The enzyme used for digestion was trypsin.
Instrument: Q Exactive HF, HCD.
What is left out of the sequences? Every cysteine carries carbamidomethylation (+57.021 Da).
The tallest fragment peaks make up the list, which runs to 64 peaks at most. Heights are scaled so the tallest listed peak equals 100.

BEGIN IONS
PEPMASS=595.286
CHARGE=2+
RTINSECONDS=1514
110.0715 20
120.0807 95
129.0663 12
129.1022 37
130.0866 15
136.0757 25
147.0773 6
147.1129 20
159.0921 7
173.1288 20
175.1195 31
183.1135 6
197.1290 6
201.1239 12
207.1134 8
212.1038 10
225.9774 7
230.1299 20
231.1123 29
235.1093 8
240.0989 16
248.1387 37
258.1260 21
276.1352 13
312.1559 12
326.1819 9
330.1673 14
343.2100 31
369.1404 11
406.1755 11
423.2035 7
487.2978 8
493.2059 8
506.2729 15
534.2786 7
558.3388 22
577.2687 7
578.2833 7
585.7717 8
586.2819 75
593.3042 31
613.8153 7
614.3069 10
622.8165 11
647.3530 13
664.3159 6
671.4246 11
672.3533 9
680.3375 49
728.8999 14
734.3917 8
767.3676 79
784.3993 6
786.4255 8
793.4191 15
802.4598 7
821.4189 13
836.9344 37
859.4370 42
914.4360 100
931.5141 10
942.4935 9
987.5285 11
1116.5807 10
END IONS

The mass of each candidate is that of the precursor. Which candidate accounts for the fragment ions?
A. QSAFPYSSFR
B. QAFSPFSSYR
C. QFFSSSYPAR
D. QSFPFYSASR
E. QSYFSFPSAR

C. Matched b and y ions: 2 for A, 2 for B, 9 for C, 1 for D and 1 for E.

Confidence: 0.99
Ions assigned:
175.12: y1
343.21: y3
506.27: y4
593.30: y5
680.34: y6
767.37: y7
914.44: y8
276.14: b2
423.20: b3
326.18: y3-17
258.13: b2-18
406.18: b3-17
493.21: b4-17
248.14: a2
586.28: precursor-18^2
207.11: int FS-28
235.11: int FS
120.08: F immonium
136.08: Y immonium
Looks chimeric with: EQEMIALQAR (2+, m/z 594.81): y4 487.30, y5 558.34, y6 671.42, y7 802.46